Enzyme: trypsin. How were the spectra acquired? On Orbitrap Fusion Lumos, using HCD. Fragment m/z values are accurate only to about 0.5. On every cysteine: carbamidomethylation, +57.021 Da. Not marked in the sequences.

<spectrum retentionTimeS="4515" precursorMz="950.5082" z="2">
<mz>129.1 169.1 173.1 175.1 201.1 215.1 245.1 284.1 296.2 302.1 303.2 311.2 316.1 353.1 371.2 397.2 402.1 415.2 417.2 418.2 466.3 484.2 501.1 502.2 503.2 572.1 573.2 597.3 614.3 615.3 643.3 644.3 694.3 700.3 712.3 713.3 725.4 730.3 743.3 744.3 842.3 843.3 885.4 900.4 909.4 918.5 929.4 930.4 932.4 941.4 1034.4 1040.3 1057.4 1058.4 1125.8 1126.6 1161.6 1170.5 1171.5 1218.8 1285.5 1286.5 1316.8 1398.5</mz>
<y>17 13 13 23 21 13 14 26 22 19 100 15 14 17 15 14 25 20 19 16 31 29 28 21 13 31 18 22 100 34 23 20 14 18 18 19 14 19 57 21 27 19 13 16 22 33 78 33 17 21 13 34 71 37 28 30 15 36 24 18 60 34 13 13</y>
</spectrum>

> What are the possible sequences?
LSITSIDIQSVEPVDQR (near certain, 99%)

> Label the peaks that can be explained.
| m/z | ion |
|---|---|
| 173.1 | a2 |
| 175.1 | y1 |
| 201.1 | b2 |
| 296.2 | b3-18 |
| 303.2 | y2 |
| 397.2 | b4-18 |
| 415.2 | b4 |
| 484.2 | b5-18 |
| 597.3 | b6-18 or y5-17 |
| 614.3 | y5 |
| 643.3 | y11(2+) |
| 712.3 | b7-18 |
| 725.4 | y6-18 |
| 730.3 | b7 |
| 743.3 | y6 |
| 744.3 | y6 M+1 |
| 842.3 | y7 |
| 929.4 | y8 |
| 930.4 | y8 M+1 |
| 941.4 | p-18(2+) |
| 1040.3 | b10-18 or y9-17 |
| 1057.4 | y9 |
| 1058.4 | y9 M+1 |
| 1170.5 | y10 |
| 1171.5 | y10 M+1 |
| 1285.5 | y11 |
| 1286.5 | y11 M+1 |
| 1398.5 | y12 |

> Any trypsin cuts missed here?
Missed sites: 0.

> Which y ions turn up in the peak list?
y1, y2, y5, y6, y7, y8, y9, y10, y11 and y12.

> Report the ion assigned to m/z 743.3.
m/z 743.3 corresponds to y6, i.e. the last 6 residues (EPVDQR), charge 1+.

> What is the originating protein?
Major vault protein (A0A913Y779), residues 656 to 672; it is shared, with other genes numbering 1.